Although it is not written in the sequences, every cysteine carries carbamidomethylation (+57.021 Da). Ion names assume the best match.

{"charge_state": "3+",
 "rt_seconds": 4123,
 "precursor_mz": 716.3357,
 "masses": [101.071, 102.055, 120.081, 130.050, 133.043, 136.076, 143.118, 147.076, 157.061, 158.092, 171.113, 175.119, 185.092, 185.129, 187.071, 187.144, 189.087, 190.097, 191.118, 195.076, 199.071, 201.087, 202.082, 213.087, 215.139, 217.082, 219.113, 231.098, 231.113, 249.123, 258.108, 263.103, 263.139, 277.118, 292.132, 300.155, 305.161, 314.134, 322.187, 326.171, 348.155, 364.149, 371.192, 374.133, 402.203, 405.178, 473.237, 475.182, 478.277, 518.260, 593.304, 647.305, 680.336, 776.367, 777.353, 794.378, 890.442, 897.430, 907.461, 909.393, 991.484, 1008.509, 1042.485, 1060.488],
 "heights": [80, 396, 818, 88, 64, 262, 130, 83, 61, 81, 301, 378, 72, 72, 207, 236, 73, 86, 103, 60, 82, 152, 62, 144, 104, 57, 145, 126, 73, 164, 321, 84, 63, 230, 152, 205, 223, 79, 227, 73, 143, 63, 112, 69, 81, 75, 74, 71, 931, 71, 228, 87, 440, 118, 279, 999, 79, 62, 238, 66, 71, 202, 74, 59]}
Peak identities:
- immonium E, 102.06
- immonium F, 120.08
- a2, 143.12
- y1-NH3, 158.09
- b2, 171.11
- y1, 175.12
- internal-GE, 187.07
- internal-TL-CO, 187.14
- internal-DT-CO, 189.09
- internal-AF-CO, 191.12
- internal-DT-H2O, 199.07
- internal-EA, 201.09
- internal-NS, 202.08
- internal-TE-H2O, 213.09
- internal-TL, 215.14
- internal-DT, 217.08
- internal-AF, 219.11
- internal-TE, 231.10
- internal-FE-CO, 249.12
- internal-GEA, 258.11
- internal-FD, 263.10
- internal-FE, 277.12
- b3, 300.16
- y2-NH3, 305.16
- y2, 322.19
- internal-EAF, 348.16
- internal-FDT, 364.15
- b4, 371.19
- internal-NSDG, 374.13
- internal-GEAF, 405.18
- y4, 478.28
- b5, 518.26
- y5, 593.30
- b6, 647.31
- y6, 680.34
- b7-H2O, 776.37
- y7-NH3, 777.35
- b7, 794.38
- y8-NH3, 890.44
- y8, 907.46
- b8, 909.39
- y9-NH3, 991.48
- y9, 1008.51
Candidate: LGEAFEFDTETLNSDGVFR (confidence 0.99)
Mods: none | Precursor mass error: -0.1 ppm | Matched intensity: 84% | Cleavages seen: 14 of 18 | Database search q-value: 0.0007 | Species: Synechococcus elongatus | Cleavage: one end was not made by the enzyme

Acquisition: Sample species: Synechococcus elongatus PCC 7942 = FACHB-805. The sample: strain: PCC 7942; material: isolated thylakoid membranes; genotype: wild type; medium: BG11; treatment: growth light (40 µmol photons m-2 s-1); time: 14 days. Protease used: trypsin. Instrument | Q Exactive.